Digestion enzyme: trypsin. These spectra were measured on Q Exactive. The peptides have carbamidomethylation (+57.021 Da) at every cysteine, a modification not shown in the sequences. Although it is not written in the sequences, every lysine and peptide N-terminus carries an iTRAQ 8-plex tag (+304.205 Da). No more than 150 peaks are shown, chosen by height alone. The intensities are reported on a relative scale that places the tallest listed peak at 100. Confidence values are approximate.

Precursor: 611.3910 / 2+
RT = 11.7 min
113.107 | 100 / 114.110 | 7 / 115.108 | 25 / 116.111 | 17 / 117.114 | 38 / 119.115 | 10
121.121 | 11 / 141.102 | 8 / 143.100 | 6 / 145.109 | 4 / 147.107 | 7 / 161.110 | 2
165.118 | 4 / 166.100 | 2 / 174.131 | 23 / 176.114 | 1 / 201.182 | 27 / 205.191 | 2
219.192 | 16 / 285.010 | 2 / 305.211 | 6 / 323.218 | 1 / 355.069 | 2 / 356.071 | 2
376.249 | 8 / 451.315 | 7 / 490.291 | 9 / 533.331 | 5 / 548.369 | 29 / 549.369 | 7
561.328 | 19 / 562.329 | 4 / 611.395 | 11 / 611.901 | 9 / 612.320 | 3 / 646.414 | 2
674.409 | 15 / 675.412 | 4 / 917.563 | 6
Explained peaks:
451.315 → y1
548.369 → y2
561.328 → b4
674.409 → b5
533.331 → a4
611.395 → precursor++
305.211 → cleaved tag
113.107 → reporter
114.110 → reporter
115.108 → reporter
116.111 → reporter
117.114 → reporter
119.115 → reporter
121.121 → reporter
549.369 → y2 M+1
562.329 → b4 M+1
611.901 → precursor++ M+1
675.412 → b5 M+1
Putative peptide: GAAGLPK (more likely than not)